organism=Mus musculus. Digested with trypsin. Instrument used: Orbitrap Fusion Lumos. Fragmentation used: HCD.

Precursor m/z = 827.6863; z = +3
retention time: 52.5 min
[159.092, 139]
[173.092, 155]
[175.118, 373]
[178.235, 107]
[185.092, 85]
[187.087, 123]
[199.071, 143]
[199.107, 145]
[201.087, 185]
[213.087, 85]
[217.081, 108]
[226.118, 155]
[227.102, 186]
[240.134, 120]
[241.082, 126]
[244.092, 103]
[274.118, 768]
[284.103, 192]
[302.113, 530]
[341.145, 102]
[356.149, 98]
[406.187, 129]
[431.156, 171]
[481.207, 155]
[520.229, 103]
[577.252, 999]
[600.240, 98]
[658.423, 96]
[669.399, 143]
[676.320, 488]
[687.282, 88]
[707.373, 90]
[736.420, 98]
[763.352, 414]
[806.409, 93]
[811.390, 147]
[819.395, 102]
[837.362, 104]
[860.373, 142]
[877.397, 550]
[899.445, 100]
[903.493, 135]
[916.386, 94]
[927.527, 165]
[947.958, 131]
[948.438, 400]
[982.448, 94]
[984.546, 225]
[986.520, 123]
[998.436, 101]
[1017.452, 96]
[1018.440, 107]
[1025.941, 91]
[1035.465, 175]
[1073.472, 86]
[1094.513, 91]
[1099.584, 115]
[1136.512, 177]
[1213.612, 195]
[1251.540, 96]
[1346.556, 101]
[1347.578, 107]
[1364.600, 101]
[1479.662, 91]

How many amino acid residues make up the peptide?
Length: 22 residues.

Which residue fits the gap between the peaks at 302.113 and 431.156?
Subtraction gives 129.043, which matches the residue mass of glutamate (E) (129.043).

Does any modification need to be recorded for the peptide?
Yes. Modification(s): carbamidomethylation on C21.

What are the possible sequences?
1. DWESPYSHDLDTSANSVGNAC[Carbamidomethyl]R - confident, 99%

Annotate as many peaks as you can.
y1 = 175.118 | y3 = 406.187 | y4 = 520.229 | y5 = 577.252 | y6 = 676.320 | y7 = 763.352 | y8 = 877.397 | y9 = 948.438 | y10 = 1035.465 | y11 = 1136.512 | y12 = 1251.540 | y14 = 1479.662 | y19++ = 1025.941 | b2 = 302.113 | b3 = 431.156 | y8-NH3 = 860.373 | y10-H2O = 1017.452 | y10-NH3 = 1018.440 | b2-H2O = 284.103 | a2 = 274.118 | internal SP = 185.092 | internal ES-H2O = 199.071 | internal ES = 217.081 | internal HDLD = 481.207 | internal PYSHD = 600.240 | immonium W = 159.092